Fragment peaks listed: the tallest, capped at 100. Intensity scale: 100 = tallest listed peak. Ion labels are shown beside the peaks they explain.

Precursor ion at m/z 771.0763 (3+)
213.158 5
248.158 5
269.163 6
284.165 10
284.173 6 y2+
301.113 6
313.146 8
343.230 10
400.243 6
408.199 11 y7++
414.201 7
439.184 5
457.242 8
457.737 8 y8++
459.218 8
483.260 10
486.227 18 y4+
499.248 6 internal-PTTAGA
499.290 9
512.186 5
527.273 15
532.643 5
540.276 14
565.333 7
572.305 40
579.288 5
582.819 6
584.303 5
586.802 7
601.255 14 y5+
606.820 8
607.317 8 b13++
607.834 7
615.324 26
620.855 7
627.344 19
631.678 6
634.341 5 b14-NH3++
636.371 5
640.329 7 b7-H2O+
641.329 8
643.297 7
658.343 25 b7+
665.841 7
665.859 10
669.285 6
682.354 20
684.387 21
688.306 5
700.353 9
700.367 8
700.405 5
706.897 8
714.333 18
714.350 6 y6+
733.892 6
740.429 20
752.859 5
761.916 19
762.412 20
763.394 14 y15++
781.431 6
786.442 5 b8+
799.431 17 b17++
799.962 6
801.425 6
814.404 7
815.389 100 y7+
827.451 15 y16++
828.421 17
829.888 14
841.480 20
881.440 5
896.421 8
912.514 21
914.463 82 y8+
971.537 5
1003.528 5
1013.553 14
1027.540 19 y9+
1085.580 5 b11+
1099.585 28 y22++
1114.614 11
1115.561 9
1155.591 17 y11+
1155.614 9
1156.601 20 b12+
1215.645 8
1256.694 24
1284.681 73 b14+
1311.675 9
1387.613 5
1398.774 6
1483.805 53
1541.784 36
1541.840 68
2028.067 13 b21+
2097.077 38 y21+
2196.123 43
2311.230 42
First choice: ITADGSIKPTTAGAIVTIDSN(+0.98)HK 0.95
Error: +0.2 ppm; Intensity explained: 37%; Backbone bonds with an ion: 14 of 22; Protein match: Autotransporter protein (CCNA_00290, A0A0H3C5K7); Organism: Caulobacter vibrioides; Order not fixed by the main ion series: A3-I7, P9-T11, S20-N21, H22-K23

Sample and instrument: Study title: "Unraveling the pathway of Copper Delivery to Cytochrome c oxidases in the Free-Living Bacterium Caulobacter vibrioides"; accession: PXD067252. Organism(s): Caulobacter vibrioides NA1000. Sample details: strain: NA1000; material: whole cells. Proteins were digested with trypsin. The spectra were recorded on timsTOF Pro.